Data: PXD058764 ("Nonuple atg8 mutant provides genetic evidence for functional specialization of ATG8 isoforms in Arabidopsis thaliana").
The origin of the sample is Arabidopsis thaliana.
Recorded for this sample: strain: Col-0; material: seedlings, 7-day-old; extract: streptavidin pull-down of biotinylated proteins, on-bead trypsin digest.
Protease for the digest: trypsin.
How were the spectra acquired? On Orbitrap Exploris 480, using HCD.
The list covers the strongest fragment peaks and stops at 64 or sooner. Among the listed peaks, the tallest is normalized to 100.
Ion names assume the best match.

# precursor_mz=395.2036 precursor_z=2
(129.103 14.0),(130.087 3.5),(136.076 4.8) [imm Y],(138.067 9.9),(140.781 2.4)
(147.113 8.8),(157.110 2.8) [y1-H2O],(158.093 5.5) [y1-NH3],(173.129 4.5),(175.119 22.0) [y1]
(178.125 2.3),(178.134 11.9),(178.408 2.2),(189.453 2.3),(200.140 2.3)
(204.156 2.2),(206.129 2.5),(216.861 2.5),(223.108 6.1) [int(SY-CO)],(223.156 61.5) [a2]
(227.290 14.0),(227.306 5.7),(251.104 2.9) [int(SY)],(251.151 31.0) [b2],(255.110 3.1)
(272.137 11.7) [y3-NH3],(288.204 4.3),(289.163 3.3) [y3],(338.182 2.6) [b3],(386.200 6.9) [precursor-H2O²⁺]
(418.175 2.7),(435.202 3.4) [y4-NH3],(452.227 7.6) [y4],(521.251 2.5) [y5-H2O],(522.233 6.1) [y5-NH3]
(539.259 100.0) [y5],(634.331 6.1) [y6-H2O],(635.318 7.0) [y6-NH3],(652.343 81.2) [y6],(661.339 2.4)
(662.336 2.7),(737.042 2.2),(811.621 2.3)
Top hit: HLSYGGR (65%); else LHSYGGR (10%)
These differ by one swap of neighbours.